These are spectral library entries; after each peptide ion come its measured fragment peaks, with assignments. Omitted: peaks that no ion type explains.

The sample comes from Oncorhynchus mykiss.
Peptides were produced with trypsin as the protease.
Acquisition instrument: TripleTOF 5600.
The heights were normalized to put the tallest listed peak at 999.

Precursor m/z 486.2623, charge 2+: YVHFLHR
235.143 (190) "a2"
312.172 (146) "y2"
400.194 (207) "b3"
425.258 (200) "y3"
572.329 (694) "y4"
660.355 (245) "b5"
709.388 (999) "y5"
Confidence: probable, 90%

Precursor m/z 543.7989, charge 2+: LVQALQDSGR
319.170 (661) "y3"
341.212 (282) "b3"
428.717 (419) "y8-H2O²⁺"
434.195 (478) "y4"
437.717 (236) "y8²⁺"
562.252 (475) "y5"
675.336 (658) "y6"
746.378 (776) "y7"
857.408 (360) "y8-NH3"
874.430 (999) "y8"
Confidence: secure, 99%

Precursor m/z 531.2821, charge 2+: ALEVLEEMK
243.133 (46) "internal LE"
278.153 (93) "y2"
314.171 (149) "b3"
325.164 (57) "y5²⁺"
372.174 (93) "internal LEE"
389.184 (104) "y3-H2O"
407.197 (114) "y3"
413.245 (69) "b4"
495.759 (57) "y8²⁺"
518.238 (57) "y4-H2O"
536.233 (119) "y4"
649.324 (455) "y5"
748.384 (409) "y6"
859.414 (103) "y7-H2O"
877.428 (999) "y7"
Confidence: secure, 99%

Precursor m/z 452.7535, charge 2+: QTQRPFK
294.178 (85) "y2"
297.156 (102) "b5-H2O²⁺"
379.694 (119) "b6²⁺"
391.235 (153) "y3"
443.742 (751) "prec-H2O²⁺"
444.241 (999) "prec-NH3²⁺"
497.247 (204) "b4-NH3"
514.278 (94) "b4"
658.369 (119) "y5-NH3"
675.394 (323) "y5"
741.365 (205) "b6-NH3"
758.405 (170) "b6"
776.438 (288) "y6"
Confidence: probable, 95%

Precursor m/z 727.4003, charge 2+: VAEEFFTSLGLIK
201.089 (155) "internal AE"
201.122 (83) "internal SL"
258.146 (378) "internal SLG"
259.090 (348) "internal EE"
260.197 (93) "y2"
300.157 (142) "b3"
429.202 (166) "b4"
430.302 (155) "y4"
477.201 (71) "internal AEEF"
543.379 (177) "y5"
576.274 (110) "b5"
630.419 (259) "y6"
731.469 (568) "y7"
878.535 (999) "y8"
1025.606 (707) "y9"
1154.646 (525) "y10"
1265.659 (94) "y11-H2O"
1283.701 (367) "y11"
1354.712 (154) "y12"
Confidence: secure, 99%

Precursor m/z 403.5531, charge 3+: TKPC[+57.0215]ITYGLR
230.097 (79) "internal PC[+57.0215]-CO"
230.148 (29) "b2"
258.090 (149) "internal PC[+57.0215]"
271.178 (40) "y2-NH3"
288.206 (46) "y2"
328.193 (109) "y3-NH3"
345.225 (450) "y3"
351.182 (59) "b6²⁺"
487.230 (179) "b4"
490.250 (80) "y8²⁺"
491.260 (69) "y4-NH3"
508.287 (999) "y4"
592.302 (42) "y5-NH3"
600.309 (100) "b5"
609.335 (364) "y5"
722.420 (50) "y6"
864.433 (69) "b7"
882.457 (29) "y7"
Confidence: secure, 99%